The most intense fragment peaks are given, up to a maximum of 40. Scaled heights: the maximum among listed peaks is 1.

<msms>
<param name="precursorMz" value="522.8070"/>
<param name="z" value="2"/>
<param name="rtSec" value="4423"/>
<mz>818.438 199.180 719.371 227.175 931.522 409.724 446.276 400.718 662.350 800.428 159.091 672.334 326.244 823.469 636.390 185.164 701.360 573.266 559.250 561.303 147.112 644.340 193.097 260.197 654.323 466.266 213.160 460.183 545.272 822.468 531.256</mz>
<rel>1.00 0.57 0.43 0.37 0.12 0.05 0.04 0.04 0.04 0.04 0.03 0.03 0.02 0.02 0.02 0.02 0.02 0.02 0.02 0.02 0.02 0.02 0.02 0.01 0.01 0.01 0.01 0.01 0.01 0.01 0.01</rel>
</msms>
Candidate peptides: {"LLVGTDWLK": "99%"}
Molecular formula: C50H81N11O13
Precursor mass error: -2.0 ppm
Intensity explained: 94%
Cleavages seen: 8 of 8
What each peak is:
| m/z | ion |
|---|---|
| 818.438 | y7 |
| 199.180 | a2 |
| 719.371 | y6 |
| 227.175 | b2 |
| 931.522 | y8 |
| 409.724 | y7++ |
| 446.276 | y3 |
| 400.718 | y7-H2O++ |
| 662.350 | y5 |
| 800.428 | y7-H2O |
| 159.091 | imm(W) |
| 326.244 | b3 |
| 185.164 | LV-CO internal |
| 701.360 | y6-H2O |
| 561.303 | y4 |
| 147.112 | y1 |
| 644.340 | y5-H2O |
| 260.197 | y2 |
| 466.266 | y8++ |
| 213.160 | LV internal |
| 460.183 | GTDW internal |

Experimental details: The study covers Yarrowia lipolytica and Rhodotorula toruloides. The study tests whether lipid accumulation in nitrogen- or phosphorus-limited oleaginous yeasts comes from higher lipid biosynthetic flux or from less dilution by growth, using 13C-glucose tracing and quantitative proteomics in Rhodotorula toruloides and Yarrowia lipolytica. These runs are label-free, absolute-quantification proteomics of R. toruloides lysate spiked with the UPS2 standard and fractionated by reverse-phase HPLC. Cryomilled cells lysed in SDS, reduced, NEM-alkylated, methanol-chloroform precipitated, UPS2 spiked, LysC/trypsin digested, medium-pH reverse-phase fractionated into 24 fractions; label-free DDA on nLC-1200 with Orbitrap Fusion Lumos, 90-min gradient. Sample conditions: strain: IFO0880; material: cells; method: label-free data-dependent acquisition, Orbitrap Fusion Lumos. Enzyme used for proteolysis: trypsin. Fragmentation was done with HCD.